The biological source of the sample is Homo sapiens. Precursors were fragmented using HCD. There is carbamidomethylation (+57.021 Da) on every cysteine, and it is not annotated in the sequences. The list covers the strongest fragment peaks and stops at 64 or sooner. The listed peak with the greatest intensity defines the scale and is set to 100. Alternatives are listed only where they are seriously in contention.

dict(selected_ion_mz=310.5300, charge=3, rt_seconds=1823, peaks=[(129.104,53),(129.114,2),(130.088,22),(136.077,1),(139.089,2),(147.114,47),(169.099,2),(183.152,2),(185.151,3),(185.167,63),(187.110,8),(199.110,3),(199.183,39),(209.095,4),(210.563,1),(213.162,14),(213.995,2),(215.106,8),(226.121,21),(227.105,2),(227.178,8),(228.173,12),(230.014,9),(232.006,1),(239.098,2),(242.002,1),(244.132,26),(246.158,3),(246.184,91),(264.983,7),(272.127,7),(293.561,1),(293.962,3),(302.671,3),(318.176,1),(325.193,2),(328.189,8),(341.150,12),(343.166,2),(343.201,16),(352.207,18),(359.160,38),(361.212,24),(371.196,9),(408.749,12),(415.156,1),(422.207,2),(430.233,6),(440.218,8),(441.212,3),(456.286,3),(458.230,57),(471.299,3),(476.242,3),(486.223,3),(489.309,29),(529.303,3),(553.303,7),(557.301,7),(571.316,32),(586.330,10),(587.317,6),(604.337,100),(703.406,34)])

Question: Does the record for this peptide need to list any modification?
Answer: Modifications to report: none.

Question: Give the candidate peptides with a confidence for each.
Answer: ILVDKDVK
Match probability: 99%
Close rivals: none

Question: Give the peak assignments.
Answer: 604.337 = y5; 246.184 = y2; 185.167 = int. LV-CO; 458.230 = int. VDKD; 129.104 = y1-H2O; 147.114 = y1; 199.183 = a2; 359.160 = int. DKD; 703.406 = y6; 489.309 = y4; 244.132 = int. DK; 361.212 = y3; 130.088 = y1-NH3; 352.207 = y6++; 343.201 = y3-H2O; 213.162 = int. LV; 228.173 = y2-H2O; 408.749 = y7++; 586.330 = y5-H2O; 187.110 = int. VD-CO; 215.106 = int. VD; 227.178 = b2; 328.189 = int. LVD; 471.299 = y4-H2O; 456.286 = int. LVDK; 302.671 = y5++